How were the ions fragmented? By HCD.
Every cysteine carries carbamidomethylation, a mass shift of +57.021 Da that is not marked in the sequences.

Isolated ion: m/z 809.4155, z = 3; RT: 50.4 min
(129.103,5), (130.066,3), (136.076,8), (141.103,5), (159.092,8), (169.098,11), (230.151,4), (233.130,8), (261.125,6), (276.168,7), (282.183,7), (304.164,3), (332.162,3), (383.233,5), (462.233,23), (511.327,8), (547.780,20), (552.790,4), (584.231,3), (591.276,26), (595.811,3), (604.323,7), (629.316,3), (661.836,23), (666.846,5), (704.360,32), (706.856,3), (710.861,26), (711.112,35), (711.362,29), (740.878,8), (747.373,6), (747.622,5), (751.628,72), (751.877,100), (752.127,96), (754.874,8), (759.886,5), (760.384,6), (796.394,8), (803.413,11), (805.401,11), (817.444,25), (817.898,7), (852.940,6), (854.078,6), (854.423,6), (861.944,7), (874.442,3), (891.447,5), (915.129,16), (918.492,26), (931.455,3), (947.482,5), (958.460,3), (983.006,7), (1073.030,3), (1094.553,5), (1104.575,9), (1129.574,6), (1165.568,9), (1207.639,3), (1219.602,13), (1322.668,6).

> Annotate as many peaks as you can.
704.360 y6, 918.492 y8, 591.276 y5, 817.444 y7, 462.233 y4, 661.836 b12²⁺, 547.780 b10²⁺, 1219.602 y10, 169.098 b2, 805.401 b14²⁺, 803.413 precursor-H2O³⁺, 1104.575 y9, 796.394 b14-H2O²⁺, 511.327 b5, 159.092 Imm-W, 754.874 b13²⁺, 604.323 b11²⁺, 276.168 y2, 861.944 b15²⁺, 282.183 b3, 983.006 b17²⁺, 1129.574 y19²⁺, 1322.668 b12, 852.940 b15-H2O²⁺, 141.103 a2, 383.233 b4, 1094.553 b10, 666.846 y11²⁺, 552.790 y9²⁺, 230.151 int TK, 1207.639 b11, 958.460 y16²⁺, 1073.030 y18²⁺, 595.811 b11-NH3²⁺, 584.231 int PENQD

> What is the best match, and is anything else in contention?
PALTKPENQDIDWTLLEGETR
Confidence in the match: very high, 99%

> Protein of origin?
Plastin-3 (PLS3, P13797), residues 378 to 398.

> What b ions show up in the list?
b2, b3, b4, b5, b10, b11, b12, b13, b14, b15 and b17.